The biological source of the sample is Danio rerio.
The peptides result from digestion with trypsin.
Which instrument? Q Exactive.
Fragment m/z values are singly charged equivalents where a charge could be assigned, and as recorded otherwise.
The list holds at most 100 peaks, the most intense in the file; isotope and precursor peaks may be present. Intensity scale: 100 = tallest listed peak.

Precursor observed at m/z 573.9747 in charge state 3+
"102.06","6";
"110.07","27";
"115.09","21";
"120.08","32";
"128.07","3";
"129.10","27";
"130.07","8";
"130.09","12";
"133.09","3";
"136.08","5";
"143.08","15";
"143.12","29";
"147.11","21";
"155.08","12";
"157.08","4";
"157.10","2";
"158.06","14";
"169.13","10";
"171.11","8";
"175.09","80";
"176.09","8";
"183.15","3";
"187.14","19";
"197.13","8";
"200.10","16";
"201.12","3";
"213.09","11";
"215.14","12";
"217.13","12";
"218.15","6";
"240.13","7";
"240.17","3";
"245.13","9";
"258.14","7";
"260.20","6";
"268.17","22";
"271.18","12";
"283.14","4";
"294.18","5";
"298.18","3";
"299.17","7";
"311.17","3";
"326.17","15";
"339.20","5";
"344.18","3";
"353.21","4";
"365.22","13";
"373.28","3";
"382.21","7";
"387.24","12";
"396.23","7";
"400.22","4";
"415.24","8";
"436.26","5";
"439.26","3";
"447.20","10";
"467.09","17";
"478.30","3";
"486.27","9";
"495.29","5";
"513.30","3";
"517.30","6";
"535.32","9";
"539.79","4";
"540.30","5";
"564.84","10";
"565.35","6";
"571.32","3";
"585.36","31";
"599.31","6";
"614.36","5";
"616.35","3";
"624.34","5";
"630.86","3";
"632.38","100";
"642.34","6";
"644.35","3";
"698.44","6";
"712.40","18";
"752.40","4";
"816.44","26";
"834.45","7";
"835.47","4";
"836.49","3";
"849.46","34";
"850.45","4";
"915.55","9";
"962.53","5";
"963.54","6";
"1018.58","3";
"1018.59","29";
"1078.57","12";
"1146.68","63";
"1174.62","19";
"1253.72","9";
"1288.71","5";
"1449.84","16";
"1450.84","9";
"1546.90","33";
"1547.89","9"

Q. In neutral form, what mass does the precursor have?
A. Multiplying (m/z − 1.00728) by 3 gives a neutral mass of 1718.902 Da.

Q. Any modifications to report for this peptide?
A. Yes. Mods: oxidation on W10.

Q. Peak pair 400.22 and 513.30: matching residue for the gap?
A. Observed difference: 113.08. Matching residue: leucine or isoleucine (L/I). Residue mass: 113.08.

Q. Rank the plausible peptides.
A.
1) AAGVTIEPFW(ox)PGLFAK - 0.90

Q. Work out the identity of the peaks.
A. 102.06 = immonium E; 115.09 = a2; 120.08 = immonium F; 129.10 = y1-H2O; 130.09 = y1-NH3; 143.08 = b2; 147.11 = y1; 200.10 = b3; 201.12 = y2-NH3; 218.15 = y2; 240.13 = GVT-H2O internal; 258.14 = GVT internal; 268.17 = y5++; 271.18 = a4; 299.17 = b4; 326.17 = TIE-H2O internal; 344.18 = TIE internal; 365.22 = y3; 382.21 = b5-H2O; 400.22 = b5; 415.24 = PGLF internal; 447.20 = PFW(ox) internal; 478.30 = y4; 486.27 = PGLFA internal; 495.29 = b6-H2O; 513.30 = b6; 535.32 = y5; 539.79 = y9++; 624.34 = b7-H2O; 632.38 = y6; 642.34 = b7; 752.40 = y13-NH3++; 834.45 = y7; 1078.57 = y9

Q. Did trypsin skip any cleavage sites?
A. No, none.

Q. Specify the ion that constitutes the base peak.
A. The annotation at m/z 632.38 is y6, which stands for the last 6 residues (PGLFAK), charge 1+.

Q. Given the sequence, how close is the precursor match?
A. The m/z calculates to 573.9750, so the error is -0.5 ppm.